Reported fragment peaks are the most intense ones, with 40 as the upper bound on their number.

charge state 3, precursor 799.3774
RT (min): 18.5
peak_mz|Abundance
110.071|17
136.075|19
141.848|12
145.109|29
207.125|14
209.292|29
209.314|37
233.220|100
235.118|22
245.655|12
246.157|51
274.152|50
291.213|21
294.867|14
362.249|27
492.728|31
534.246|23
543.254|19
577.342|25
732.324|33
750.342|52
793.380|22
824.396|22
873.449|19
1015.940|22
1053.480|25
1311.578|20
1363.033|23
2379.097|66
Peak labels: 291.21 [y1 +K(+144.10)], 362.25 [y2 +A], 245.66 [y3^2+ +Q], 577.34 [y4 +S], 274.15 [b1 +(+144.10)-E], 750.34 [b5], 492.73 [b7^2+ +PH], 543.25 [b8^2+ +T], 1053.48 [b17^2+], 873.45 [y7-H2O], 732.32 [b5-H2O], 534.25 [b8-H2O^2+], 246.16 [a1], 793.38 [precursor-H2O^3+], 207.13 [int. PH-CO], 235.12 [int. PH], 110.07 [H immonium], 136.08 [Y immonium], 145.11 [whole tag]
Top hit: (+144.10)-EPESYPHTQYEEGQSQAK(+144.10) (confidence 90%)
Modifications: an iTRAQ 4-plex tag on the N-terminus and an iTRAQ 4-plex tag on K18 | Molecular formula: C98[13C]6H154N26[15N]2O37 | Monoisotopic mass: 2395.1172 Da | Precursor error: -2.8 ppm | Explained intensity: 60% | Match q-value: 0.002 | Precursor neutral mass: 2395.110 Da | Residues whose order the peaks leave open: P2-Y5, P6-H7, Q9-Q14

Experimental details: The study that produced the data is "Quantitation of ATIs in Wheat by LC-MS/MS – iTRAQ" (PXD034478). The study's record names Triticum aestivum and Triticum turgidum subsp. durum. Sample details: material: wholemeal flour (grain); extract: total extractable protein (50% 1-propanol, Tris-HCl, DTT), tryptic peptides; itraq mix: control cultivar (114, 116) and ATI-silenced line (115, 117). Enzyme used for proteolysis: trypsin. These spectra were measured on Q Exactive HF.